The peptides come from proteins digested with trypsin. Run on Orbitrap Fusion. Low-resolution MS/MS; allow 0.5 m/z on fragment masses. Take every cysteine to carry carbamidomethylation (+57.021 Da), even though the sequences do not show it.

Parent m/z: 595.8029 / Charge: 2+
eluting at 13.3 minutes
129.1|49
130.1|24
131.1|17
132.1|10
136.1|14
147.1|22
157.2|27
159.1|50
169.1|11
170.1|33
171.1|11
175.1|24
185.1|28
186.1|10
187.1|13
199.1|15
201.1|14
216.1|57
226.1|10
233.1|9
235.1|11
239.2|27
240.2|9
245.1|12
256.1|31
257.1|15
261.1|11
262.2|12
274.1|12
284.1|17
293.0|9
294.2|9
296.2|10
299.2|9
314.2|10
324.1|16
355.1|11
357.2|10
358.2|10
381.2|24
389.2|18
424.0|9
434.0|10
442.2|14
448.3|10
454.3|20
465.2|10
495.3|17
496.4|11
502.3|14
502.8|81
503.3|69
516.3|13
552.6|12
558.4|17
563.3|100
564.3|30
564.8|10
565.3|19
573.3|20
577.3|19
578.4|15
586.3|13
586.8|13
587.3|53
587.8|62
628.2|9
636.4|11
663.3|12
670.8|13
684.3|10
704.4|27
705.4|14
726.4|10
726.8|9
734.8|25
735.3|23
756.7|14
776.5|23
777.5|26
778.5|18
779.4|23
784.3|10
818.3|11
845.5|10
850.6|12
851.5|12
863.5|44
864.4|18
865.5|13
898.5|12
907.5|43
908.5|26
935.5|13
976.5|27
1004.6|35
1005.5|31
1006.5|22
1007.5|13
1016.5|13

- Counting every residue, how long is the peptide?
  Residues: 10.

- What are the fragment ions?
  {"136.1": "Y immonium", "157.2": "y1-H2O", "175.1": "y1", "256.1": "a2", "284.1": "b2", "448.3": "y3-H2O", "495.3": "b5-H2O", "502.8": "y9++", "563.3": "y4", "564.3": "y4 iso1", "586.8": "precursor-H2O++", "587.8": "precursor-NH3++", "628.2": "b6", "779.4": "y6", "850.6": "y7", "907.5": "y8", "908.5": "y8 iso1", "1004.6": "y9", "1016.5": "b9"}

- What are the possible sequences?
  WPGATDPYKR
Assignment confidence: 99%
Runners-up: none

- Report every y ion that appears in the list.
  y1, y4, y6, y7, y8 and y9.

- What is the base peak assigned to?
  At m/z 563.3 the ion is y4, which denotes the last 4 residues (PYKR), charge 1+.

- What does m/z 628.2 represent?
  Ion: b6. m/z: 628.2. Corresponds to the first 6 residues (WPGATD), charge 1+.

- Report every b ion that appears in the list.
  b2, b6 and b9.